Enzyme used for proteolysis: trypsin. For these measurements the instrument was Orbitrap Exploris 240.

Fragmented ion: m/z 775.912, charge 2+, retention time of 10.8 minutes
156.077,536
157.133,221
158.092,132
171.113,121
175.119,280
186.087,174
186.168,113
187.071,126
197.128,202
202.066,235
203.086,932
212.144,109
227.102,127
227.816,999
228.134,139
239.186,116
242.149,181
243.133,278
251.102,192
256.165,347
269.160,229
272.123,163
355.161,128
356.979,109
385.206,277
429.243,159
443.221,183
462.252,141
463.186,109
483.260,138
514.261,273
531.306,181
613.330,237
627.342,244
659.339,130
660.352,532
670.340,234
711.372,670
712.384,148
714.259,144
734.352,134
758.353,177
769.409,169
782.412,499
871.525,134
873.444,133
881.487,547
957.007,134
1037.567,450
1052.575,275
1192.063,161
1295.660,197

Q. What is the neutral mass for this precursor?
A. Multiplying (m/z − 1.00728) by 2 gives a neutral mass of 1549.809 Da.

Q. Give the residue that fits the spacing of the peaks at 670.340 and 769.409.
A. Spacing 99.069 -> valine (V), residue mass 99.068.

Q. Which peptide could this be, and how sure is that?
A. AAIEEGVVAGGGSALIH
Reliability: 0.99

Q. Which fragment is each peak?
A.
156.077  y1
269.160  y2
711.372  y8
782.412  y9
881.487  y10
1037.567  y12
1295.660  y14
256.165  b3
385.206  b4
670.340  b7
769.409  b8
186.087  int. AGG
228.134  int. VAG

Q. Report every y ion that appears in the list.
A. y1, y2, y8, y9, y10, y12 and y14.

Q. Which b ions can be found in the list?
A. b3, b4, b7 and b8.

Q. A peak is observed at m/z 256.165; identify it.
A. Peak at m/z 256.165, assigned b3: the first 3 residues (AAI), charge 1+.